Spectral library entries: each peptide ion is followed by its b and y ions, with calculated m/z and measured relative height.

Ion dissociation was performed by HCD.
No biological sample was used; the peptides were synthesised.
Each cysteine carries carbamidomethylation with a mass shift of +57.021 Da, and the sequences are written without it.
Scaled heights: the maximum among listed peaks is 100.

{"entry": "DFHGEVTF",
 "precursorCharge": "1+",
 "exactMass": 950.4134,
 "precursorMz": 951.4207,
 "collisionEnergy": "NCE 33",
 "Mz": [166.0863,267.1339,400.1616,457.1830,552.2664,586.2256,685.2940,689.3253,786.3417,836.3937],
 "relInt": [1.4,7.3,82.2,41.2,1.3,100.0,33.7,17.0,4.7,2.4],
 "ion": ["y1","y2","b3","b4","y5","b5","b6","y6","b7","y7"]}

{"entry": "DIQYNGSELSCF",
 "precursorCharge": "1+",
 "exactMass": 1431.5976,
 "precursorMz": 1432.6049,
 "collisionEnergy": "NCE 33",
 "Mz": [229.1183,326.1169,357.1768,413.1489,520.2402,526.2330,634.2831,655.2756,691.3046,742.3076,778.3366,799.3291,907.3792,913.3720,1020.4633,1076.4353],
 "relInt": [31.4,38.3,100.0,20.3,28.2,7.8,9.8,3.7,22.6,2.0,8.2,4.0,7.8,4.1,3.5,2.3],
 "ion": ["b2","y2","b3","y3","b4","y4","b5","y5","b6","y6","b7","y7","b8","y8","b9","y9"]}

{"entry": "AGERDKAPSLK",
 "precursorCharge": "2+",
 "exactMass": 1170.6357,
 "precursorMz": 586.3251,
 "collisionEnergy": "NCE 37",
 "Mz": [129.0659,147.1128,260.1969,347.2289,364.6879,413.2143,414.2096,444.2816,456.7303,513.2723,515.3188,529.2365,643.4138,657.3315,728.3686,912.4534,1025.5375],
 "relInt": [3.2,93.6,45.0,24.2,15.8,13.8,13.1,65.5,35.6,31.8,10.9,36.3,10.7,45.5,100.0,23.0,30.0],
 "ion": ["b2","y1","y2","y3","b7(2+)","b8(2+)","b4","y4","b9(2+)","b10(2+)","y5","b5","y6","b6","b7","b9","b10"]}

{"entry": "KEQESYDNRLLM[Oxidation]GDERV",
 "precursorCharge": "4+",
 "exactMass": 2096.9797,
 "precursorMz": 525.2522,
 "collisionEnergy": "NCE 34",
 "Mz": [118.0863,258.1448,274.1874,301.6426,361.6605,386.2034,403.2299,515.2460,518.2569,552.7952,575.2784,575.7598,602.2780,609.8166,632.3018,667.3301,688.8439,722.3138,748.8618],
 "relInt": [49.0,12.8,12.9,6.0,10.2,18.7,98.1,28.0,14.8,9.8,71.3,35.8,42.1,46.2,32.8,100.0,41.2,18.0,29.0],
 "ion": ["y1","b2","y2","b5(2+)","y6(2+)","b3","y3","b4","y4","y9(2+)","y5","b9(2+)","b5","y10(2+)","b10(2+)","y11(2+)","b11(2+)","y6","y12(2+)"]}

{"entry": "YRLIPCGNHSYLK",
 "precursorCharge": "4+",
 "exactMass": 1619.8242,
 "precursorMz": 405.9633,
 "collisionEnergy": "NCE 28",
 "Mz": [147.1128,217.1315,260.1969,320.1717,359.1712,402.2153,409.7114,423.2602,433.2558,486.5942,489.7267,510.2922,538.2531,546.3398,643.3926,647.3511,761.3940,818.4155,978.4462],
 "relInt": [26.6,4.0,6.7,54.7,34.2,1.5,8.7,5.2,100.0,1.4,29.5,11.4,90.9,42.5,1.5,4.0,2.3,15.5,15.3],
 "ion": ["y1","b3(2+)","y2","b2","y9(3+)","b6(2+)","y7(2+)","y3","b3","y12(3+)","y8(2+)","y4","y9(2+)","b4","b5","y5","y6","y7","y8"]}

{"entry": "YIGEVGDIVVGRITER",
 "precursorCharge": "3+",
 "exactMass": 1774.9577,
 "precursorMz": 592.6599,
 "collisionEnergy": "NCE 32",
 "Mz": [175.1190,277.1547,304.1616,334.1761,366.2116,405.2092,415.7458,463.2187,465.2800,518.2933,521.8220,562.2871,579.3355,607.8462,657.3804,674.3944,721.9017,731.4158,750.4125,806.9545,830.4843,929.5527,1042.6367,1157.6637,1214.6852],
 "relInt": [5.5,8.9,0.3,2.3,0.3,0.4,0.6,1.1,1.0,0.6,15.2,0.2,1.7,12.7,16.4,0.1,4.8,0.3,100.0,6.8,0.3,0.2,0.1,0.1,0.1],
 "ion": ["y1","b2","y2","b3","y6(2+)","y3","y7(2+)","b4","y8(2+)","y4","y9(2+)","b5","y10(2+)","y11(2+)","y12(2+)","y5","y13(2+)","y6","y14(2+)","y15(2+)","y7","y8","y9","y10","y11"]}

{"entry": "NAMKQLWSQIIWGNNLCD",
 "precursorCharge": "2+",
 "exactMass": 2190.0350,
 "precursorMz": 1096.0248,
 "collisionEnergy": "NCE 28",
 "Mz": [186.0873,294.0754,317.1278,407.1595,445.2228,521.2025,573.2814,600.8134,635.2454,686.3654,692.2668,872.4447,878.3461,949.4907,959.4767,991.4302,1087.5353,1200.6194,1313.7035,1499.7827,1897.9741],
 "relInt": [11.7,88.7,19.0,23.4,5.4,14.4,27.6,7.2,6.1,48.3,29.2,36.1,100.0,9.7,17.6,23.4,31.4,48.6,61.7,20.7,5.4],
 "ion": ["b2","y2","b3","y3","b4","y4","b5","b10(2+)","y5","b6","y6","b7","y7","b16(2+)","b8","y8","b9","b10","b11","b12","b16"]}

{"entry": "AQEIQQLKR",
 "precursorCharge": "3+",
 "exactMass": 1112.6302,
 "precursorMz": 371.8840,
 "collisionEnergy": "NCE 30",
 "Mz": [175.1190,200.1030,208.6526,272.6819,303.2139,329.1456,336.7112,393.2532,416.2980,442.2296,457.7745,544.3566,672.4152,785.4992],
 "relInt": [78.4,37.5,2.2,2.3,53.1,4.9,26.0,44.1,64.1,1.4,20.7,95.7,100.0,18.3],
 "ion": ["y1","b2","y3(2+)","y4(2+)","y2","b3","y5(2+)","y6(2+)","y3","b4","y7(2+)","y4","y5","y6"]}

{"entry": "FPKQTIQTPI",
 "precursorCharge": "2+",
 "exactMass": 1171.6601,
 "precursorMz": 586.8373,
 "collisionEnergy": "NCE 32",
 "Mz": [132.1019,229.1547,245.1284,301.6685,330.2024,358.2105,373.2234,422.2398,458.2609,472.7636,501.2820,513.3031,521.2900,602.3297,672.3926,715.4138,843.4723,944.5200,1025.5990],
 "relInt": [0.8,100.0,1.9,0.2,10.7,0.8,2.0,1.2,0.4,1.1,2.8,0.7,1.1,4.4,0.4,6.4,7.4,14.9,0.5],
 "ion": ["y1","y2","b2","b5(2+)","y3","b6(2+)","b3","b7(2+)","y4","b8(2+)","b4","y9(2+)","b9(2+)","b5","y6","b6","b7","b8","y9"]}

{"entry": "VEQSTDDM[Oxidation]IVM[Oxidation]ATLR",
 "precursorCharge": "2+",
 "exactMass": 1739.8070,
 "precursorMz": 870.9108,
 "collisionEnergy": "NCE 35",
 "Mz": [175.1190,229.1183,288.2030,357.1768,389.2507,460.2878,607.3232,706.3916,819.4757,966.5111,1081.5381,1196.5649,1297.6127,1384.6447],
 "relInt": [63.9,90.0,28.3,35.9,40.0,76.3,77.3,100.0,45.8,14.6,18.3,15.9,15.2,37.4],
 "ion": ["y1","b2","y2","b3","y3","y4","y5","y6","y7","y8","y9","y10","y11","y12"]}

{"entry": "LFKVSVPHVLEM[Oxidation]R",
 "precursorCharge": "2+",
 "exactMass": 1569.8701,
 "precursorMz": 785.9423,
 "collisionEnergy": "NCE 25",
 "Mz": [175.1190,389.2547,488.3231,575.3552,655.8661,674.4236,897.4611,996.5295,1083.5615,1182.6300],
 "relInt": [4.1,7.0,23.7,10.6,26.0,34.2,100.0,5.9,37.8,17.7],
 "ion": ["y1","b3","b4","b5","y11(2+)","b6","y7","y8","y9","y10"]}

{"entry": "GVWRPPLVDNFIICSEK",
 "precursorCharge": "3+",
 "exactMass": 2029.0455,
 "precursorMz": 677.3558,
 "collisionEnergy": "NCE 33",
 "Mz": [147.1128,157.0972,250.1424,262.1127,276.1554,298.6688,318.6547,347.1952,363.1874,375.1967,403.7372,453.2714,499.2776,510.7849,523.2181,567.8063,596.3303,636.3021,641.3406,693.3831,697.8826,749.3862,754.4246,766.3949,806.4672,844.4454,896.4546,905.5356,937.4851,1010.4976,1020.5625,1125.5245,1134.6055,1224.5929,1281.6738,1531.7825],
 "relInt": [9.5,11.8,0.6,3.6,7.0,15.4,2.0,10.6,26.3,5.1,7.4,8.8,32.3,2.5,59.3,8.3,2.8,100.0,16.4,0.7,2.3,64.8,0.6,7.5,54.2,3.5,19.1,18.8,19.2,11.0,28.5,14.6,25.0,3.2,6.6,1.0],
 "ion": ["y1","b2","b4(2+)","y4(2+)","y2","b5(2+)","y5(2+)","b6(2+)","y3","y6(2+)","b7(2+)","b8(2+)","b4","b9(2+)","y4","b10(2+)","b5","y5","b11(2+)","b6","b12(2+)","y6","b13(2+)","y13(2+)","b7","y14(2+)","y7","b8","y15(2+)","y8","b9","y9","b10","y10","b11","y13"]}